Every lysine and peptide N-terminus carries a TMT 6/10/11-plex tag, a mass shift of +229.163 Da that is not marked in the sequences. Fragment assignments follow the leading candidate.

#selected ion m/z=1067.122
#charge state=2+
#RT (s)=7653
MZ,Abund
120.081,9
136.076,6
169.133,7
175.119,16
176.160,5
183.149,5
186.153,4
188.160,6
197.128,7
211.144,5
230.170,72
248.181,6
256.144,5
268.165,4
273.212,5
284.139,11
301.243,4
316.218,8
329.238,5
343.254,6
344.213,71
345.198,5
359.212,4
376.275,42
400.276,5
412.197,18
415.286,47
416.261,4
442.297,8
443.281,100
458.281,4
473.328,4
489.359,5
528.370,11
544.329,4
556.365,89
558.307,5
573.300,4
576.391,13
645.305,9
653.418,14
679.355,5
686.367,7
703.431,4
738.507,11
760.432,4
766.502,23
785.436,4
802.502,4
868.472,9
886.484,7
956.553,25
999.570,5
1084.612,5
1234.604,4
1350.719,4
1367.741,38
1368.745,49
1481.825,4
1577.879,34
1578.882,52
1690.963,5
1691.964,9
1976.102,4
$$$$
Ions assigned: [(175.119, "y1 +R"), (760.432, "y7"), (956.553, "y9 +PV"), (1084.612, "y10 +Q"), (1367.741, "y12 +PW"), (1577.879, "y14 +PI"), (1690.963, "y15 +L"), (344.213, "b1 +N"), (443.281, "b2 +V"), (556.365, "b3 +L"), (653.418, "b4 +P"), (766.502, "b5 +I"), (573.300, "y5-NH3"), (1350.719, "y12-NH3"), (316.218, "a1"), (415.286, "a2"), (528.370, "a3"), (738.507, "a5"), (169.133, "PV-CO internal"), (183.149, "LP-CO internal"), (197.128, "PV internal"), (211.144, "LP internal"), (256.144, "PW-CO internal"), (268.165, "PVA internal"), (284.139, "PW internal"), (412.197, "PWQ internal"), (679.355, "PWQPVA internal"), (230.170, "whole tag"), (1368.745, "y12 isotope"), (1578.882, "y14 isotope"), (1691.964, "y15 isotope")]
Putative peptide: NVLPIPWQPVAVNTLSR
Posterior probability: 0.99
Modified residues: only the fixed ones; Monoisotopic mass: 2132.2309 Da; Explained intensity: 78%; Observed mass: 2132.229 Da

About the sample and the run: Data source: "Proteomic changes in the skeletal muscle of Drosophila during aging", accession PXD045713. organism=Drosophila melanogaster. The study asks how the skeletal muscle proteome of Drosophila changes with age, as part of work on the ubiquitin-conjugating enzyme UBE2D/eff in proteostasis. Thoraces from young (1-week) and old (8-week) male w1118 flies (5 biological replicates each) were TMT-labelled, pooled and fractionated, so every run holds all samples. Conditions of this sample: run type: fraction series; strain: w1118; material: thorax (skeletal muscle), male; mixed conditions: age 1 week and 8 weeks; fraction: 15. The protein sample was treated with trypsin for digestion. The instrument was Orbitrap Fusion, and the fragmentation method was HCD.